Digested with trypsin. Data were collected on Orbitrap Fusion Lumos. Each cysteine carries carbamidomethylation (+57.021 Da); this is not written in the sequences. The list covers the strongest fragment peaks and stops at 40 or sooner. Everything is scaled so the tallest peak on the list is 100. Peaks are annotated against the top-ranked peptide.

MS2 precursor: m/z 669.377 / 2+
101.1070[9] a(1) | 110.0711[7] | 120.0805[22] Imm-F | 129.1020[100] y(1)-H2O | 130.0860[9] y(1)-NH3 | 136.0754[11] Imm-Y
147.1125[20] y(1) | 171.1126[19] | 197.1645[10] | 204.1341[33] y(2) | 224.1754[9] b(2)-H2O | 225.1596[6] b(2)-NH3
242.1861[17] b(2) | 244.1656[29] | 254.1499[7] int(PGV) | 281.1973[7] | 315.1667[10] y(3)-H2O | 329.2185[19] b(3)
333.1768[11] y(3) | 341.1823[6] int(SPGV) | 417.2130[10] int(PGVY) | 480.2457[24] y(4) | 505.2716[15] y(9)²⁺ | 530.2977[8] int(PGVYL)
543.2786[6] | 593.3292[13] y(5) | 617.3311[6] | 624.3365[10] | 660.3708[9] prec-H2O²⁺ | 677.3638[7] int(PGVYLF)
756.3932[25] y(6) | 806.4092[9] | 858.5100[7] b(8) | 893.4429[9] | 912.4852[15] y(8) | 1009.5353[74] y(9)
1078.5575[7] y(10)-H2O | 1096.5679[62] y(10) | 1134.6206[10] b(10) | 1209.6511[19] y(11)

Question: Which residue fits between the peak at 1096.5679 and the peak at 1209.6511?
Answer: The separation is 113.0832, consistent with leucine or isoleucine (L/I) at residue mass 113.0841.

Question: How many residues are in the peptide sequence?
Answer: 12 residues.

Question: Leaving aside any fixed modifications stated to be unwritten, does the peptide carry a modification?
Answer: The answer is no.

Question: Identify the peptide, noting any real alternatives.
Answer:
  KLSPGVYLFEGK - almost certain, 99%

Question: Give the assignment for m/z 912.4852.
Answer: The ion y(8) gives the peak at m/z 912.4852; it corresponds to the last 8 residues (GVYLFEGK), charge 1+.

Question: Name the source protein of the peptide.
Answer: Hemolysin (CTM50_01175, A0A2D3N8U0), residues 353 to 364 (other genes whose proteins hold it: 10).